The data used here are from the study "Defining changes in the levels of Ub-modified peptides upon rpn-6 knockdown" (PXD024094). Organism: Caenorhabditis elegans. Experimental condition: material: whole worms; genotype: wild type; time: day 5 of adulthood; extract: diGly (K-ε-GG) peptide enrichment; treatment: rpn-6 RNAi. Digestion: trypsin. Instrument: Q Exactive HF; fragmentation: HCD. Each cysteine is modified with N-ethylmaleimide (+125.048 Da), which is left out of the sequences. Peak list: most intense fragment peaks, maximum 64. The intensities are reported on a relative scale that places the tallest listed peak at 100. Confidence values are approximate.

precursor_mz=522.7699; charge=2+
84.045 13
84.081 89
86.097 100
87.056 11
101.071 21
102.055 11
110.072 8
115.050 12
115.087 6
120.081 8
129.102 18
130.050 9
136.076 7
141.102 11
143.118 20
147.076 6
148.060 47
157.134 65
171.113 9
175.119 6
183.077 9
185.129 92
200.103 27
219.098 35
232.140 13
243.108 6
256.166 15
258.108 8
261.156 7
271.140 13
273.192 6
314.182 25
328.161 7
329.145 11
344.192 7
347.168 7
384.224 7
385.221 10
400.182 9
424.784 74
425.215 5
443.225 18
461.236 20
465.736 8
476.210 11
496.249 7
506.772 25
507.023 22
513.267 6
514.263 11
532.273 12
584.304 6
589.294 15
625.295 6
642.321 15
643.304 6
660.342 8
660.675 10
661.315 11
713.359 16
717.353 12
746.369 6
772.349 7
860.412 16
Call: LAAQEAK(gg)AE 0.99
PTMs: a diglycine remnant of ubiquitin on K7; Calculated monoisotopic mass: 1043.5247 Da; Precursor error: +0.5 ppm; Backbone bonds with an ion: 7 of 8; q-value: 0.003; Source protein: Neuropeptide-like peptide 36 (C24A3.2, Q18124); Residues: 65-73; Neutral mass: 1043.525 Da; Order not shown by the fragments: L1-A2
Marked peaks: {"y_1": 148.06, "y_2": 219.10, "y_3": 461.24, "y_4": 532.27, "y_5": 661.32, "y_7": 860.41, "b_2": 185.13, "b_3": 256.17, "b_4": 384.22, "b_5": 513.27, "b_6": 584.30, "y_1-H2O": 130.05, "y_3-H2O": 443.23, "y_4-H2O": 514.26, "y_5-H2O": 643.30, "y_6-NH3": 772.35, "a_2": 157.13, "int. AQ": 200.10, "int. QE": 258.11, "int. AAQ": 271.14, "int. AK(gg)": 314.18, "int. AQE": 329.15, "int. AK(gg)A": 385.22, "int. AAQE": 400.18, "Imm-E-H2O": 84.05, "Imm-L/I": 86.10, "Imm-Q": 101.07, "Imm-E": 102.06}